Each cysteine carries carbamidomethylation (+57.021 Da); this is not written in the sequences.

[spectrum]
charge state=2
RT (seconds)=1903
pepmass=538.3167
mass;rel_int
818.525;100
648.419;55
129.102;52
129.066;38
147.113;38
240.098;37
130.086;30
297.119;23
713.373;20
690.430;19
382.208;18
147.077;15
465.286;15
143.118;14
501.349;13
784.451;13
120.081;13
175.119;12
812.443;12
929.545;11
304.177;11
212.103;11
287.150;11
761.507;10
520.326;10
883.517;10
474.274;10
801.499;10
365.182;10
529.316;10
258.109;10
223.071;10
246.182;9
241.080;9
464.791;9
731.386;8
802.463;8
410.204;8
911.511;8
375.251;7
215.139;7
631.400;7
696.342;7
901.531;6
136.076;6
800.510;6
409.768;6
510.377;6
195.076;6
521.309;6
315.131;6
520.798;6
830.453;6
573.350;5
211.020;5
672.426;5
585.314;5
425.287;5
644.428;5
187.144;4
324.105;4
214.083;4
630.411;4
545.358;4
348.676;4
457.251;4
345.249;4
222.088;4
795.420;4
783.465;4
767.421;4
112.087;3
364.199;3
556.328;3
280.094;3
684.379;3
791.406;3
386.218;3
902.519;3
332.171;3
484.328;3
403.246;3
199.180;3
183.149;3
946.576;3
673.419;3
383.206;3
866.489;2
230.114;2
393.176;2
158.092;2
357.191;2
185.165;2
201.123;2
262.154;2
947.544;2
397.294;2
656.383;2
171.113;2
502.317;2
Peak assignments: 147.113 y1; 246.182 y2; 345.249 y3; 501.349 y4; 648.419 y5; 761.507 y6; 818.525 y7; 409.768 y7++; 946.576 y8; 258.109 b2; 315.131 b3; 731.386 b6; 830.453 b7; 129.102 y1-H2O; 130.086 y1-NH3; 484.328 y4-NH3; 631.400 y5-NH3; 801.499 y7-NH3; 465.286 y8-NH3++; 240.098 b2-H2O; 241.080 b2-NH3; 297.119 b3-H2O; 410.204 b4-H2O; 713.373 b6-H2O; 357.191 b6-H2O++; 812.443 b7-H2O; 911.511 b8-H2O; 230.114 a2; 802.463 a7; 529.316 parent-H2O++; 143.118 GI-CO internal; 171.113 GI internal; 304.177 FR internal; 403.246 FRV internal; 502.317 FRVV internal; 112.087 immonium R-NH3; 120.081 immonium F
Best match: EQGIFRVVK
Reliability: 99%
Modified residues: none
Molecular formula: C49H82N14O13
Calculated monoisotopic mass: 1074.6186 Da
Error: +0.2 ppm
Backbone bonds with an ion: 8 of 8
Precursor neutral mass: 1074.619 Da
Order taken from the database: none

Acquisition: Fragmentation type: HCD. These are synthetic peptides, not a digest.